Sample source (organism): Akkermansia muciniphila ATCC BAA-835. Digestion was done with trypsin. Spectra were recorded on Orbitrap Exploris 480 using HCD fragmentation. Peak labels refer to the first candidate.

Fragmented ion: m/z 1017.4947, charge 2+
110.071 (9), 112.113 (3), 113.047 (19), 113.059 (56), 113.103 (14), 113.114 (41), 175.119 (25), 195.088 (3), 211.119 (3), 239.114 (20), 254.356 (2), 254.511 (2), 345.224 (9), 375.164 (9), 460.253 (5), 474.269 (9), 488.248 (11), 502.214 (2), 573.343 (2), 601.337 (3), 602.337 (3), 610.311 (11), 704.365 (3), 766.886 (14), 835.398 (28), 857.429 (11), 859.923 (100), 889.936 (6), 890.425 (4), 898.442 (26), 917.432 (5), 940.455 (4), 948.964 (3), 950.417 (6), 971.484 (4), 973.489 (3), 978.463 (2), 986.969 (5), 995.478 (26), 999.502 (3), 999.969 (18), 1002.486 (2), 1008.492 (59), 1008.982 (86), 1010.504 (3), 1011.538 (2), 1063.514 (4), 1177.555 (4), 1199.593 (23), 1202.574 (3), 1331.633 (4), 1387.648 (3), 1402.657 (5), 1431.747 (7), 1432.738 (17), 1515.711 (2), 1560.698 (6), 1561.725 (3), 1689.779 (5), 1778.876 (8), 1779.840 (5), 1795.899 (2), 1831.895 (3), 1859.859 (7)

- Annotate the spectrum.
  175.119 → y1 +R
345.224 → y3 +AV
474.269 → y4 +E
704.365 → y6 +TE
835.398 → y7 +M
950.417 → y8 +D
1063.514 → y9 +L
610.311 → y10 2+ +R
766.886 → y13 2+ +LAE
859.923 → y15 2+ +GE
917.432 → y16 2+ +D
502.214 → b5
971.484 → b9
1199.593 → b11 +LD
1560.698 → b14 +MTE
1689.779 → b15 +E
1859.859 → b17 +AV
1202.574 → y10-NH3
1331.633 → y11-NH3
1402.657 → y12-NH3
1008.492 → precursor-H2O 2+
1008.982 → precursor-NH3 2+

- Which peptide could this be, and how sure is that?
  LSDGELAERLDMTEEAVR
Assignment confidence: high, 99%

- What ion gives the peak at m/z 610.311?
  It is y10 2+ at m/z 610.311: the last 10 residues (RLDMTEEAVR), charge 2+.

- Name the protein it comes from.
  Transcriptional regulator, AsnC family (Amuc_1770, B2UMN2), residues 16 to 33.

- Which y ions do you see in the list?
  y1, y3, y4, y6, y7, y8, y9, y10, y13, y15 and y16.